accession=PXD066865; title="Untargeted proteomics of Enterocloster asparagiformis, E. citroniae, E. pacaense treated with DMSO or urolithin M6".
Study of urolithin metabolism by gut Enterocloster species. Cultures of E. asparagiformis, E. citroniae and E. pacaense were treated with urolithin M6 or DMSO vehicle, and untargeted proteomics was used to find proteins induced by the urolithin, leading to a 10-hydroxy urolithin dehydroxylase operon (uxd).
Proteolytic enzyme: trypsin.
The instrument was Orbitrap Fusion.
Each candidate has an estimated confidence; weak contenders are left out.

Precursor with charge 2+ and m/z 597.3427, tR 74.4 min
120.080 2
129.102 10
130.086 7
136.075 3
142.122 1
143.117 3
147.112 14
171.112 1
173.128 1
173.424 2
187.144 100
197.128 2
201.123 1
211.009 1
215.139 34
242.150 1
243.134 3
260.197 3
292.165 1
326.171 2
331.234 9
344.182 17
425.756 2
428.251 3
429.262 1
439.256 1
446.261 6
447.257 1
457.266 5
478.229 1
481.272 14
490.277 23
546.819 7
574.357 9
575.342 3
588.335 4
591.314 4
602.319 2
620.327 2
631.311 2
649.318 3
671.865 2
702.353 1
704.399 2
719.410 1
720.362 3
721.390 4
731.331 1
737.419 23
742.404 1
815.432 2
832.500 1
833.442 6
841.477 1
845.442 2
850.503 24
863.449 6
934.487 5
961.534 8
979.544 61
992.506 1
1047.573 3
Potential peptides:
1. TIELYKDALK | 99%
Chemical formula: C55H92N12O17 | Theoretical neutral mass: 1192.6703 Da | Precursor error: +0.4 ppm | Matched intensity: 88%
Matched peaks: a2 = 187.144, y8 = 979.544, b2 = 215.139, y7 = 850.503, y6 = 737.419, y8++ = 490.277, b3 = 344.182, y8-H2O++ = 481.272, y1 = 147.112, y1-H2O = 129.102, y3 = 331.234, y5 = 574.357, y8-H2O = 961.534, y1-NH3 = 130.086, y9++ = 546.819, y4 = 446.261, b7 = 863.449, b8 = 934.487, b4 = 457.266, precursor-H2O++ = 588.335, int. IE = 243.134, b9 = 1047.573, imm. Y = 136.075, y4-H2O = 428.251, y2 = 260.197, y7++ = 425.756, b2-H2O = 197.128, b5-H2O = 602.319, b7-H2O = 845.442, b3-H2O = 326.171, b5 = 620.327, int. YK = 292.165, y6-H2O = 719.410, int. YKDA = 478.229, y7-H2O = 832.500, b4-H2O = 439.256